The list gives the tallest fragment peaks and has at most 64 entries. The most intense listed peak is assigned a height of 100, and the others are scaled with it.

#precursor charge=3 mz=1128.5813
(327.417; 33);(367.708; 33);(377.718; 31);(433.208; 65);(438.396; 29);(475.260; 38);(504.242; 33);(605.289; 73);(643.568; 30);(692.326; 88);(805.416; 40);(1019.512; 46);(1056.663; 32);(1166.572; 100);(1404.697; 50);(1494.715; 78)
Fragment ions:
y4	433.208
internal-LVFD	475.260
y5	504.242
y6	605.289
y7	692.326
y8	805.416
y10	1019.512
y11	1166.572
y15	1494.715
Proposed sequence: ILVFDLGGGTFDVSILELGDGVFDVLSTAGDNK, probability 90%
Modifications: none
Calculated mass: 3382.7184 Da
Error: +1.1 ppm
Bond coverage: 8 of 32
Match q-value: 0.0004
From protein: Chaperone protein DnaK (dnaK, Q04LY0)
Position in protein: 164-196
Precursor neutral mass: 3382.722 Da
Order taken from the database: I1-L18, G19-V22, D24-V25, G30-K33

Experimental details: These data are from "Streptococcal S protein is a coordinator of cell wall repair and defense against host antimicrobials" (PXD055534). The sample was taken from Streptococcus pneumoniae D39. The sample: strain: D39; material: cell lysate; medium: C+Y medium; time: exponential phase (OD600 0.2); extract: GFP-Trap pull-down. Enzymatic digestion was performed using trypsin. Instrument | Orbitrap Exploris 480.